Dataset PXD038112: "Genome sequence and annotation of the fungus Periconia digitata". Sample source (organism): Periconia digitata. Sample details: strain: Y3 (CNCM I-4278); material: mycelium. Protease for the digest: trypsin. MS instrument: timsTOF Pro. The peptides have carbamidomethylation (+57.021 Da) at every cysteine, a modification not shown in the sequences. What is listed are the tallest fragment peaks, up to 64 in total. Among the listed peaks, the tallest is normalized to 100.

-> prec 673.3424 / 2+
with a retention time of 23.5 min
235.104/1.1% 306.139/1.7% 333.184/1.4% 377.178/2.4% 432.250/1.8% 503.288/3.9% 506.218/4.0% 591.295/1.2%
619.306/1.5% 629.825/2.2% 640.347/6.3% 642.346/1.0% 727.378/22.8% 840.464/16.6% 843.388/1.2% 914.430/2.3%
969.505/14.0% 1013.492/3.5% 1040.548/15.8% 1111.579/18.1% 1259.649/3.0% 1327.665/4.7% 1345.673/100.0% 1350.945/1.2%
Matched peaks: {"y3": 333.184, "y4": 432.250, "y5": 503.288, "y6": 640.347, "y7": 727.378, "y8": 840.464, "y9": 969.505, "y10": 1040.548, "y11": 1111.579, "y12++": 629.825, "b2": 235.104, "b3": 306.139, "b4": 377.178, "b5": 506.218, "b6": 619.306, "b8": 843.388, "b9": 914.430, "b10": 1013.492, "precursor": 1345.673}
Possible identities:
1) SFAAEISHAVSAR: 99%
PTMs: none
Formula: C58H92N18O19
Theoretical neutral mass: 1344.6786 Da
Explained intensity: 95%
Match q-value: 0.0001
Neutral mass: 1344.670 Da
Order taken from the database: S11-R13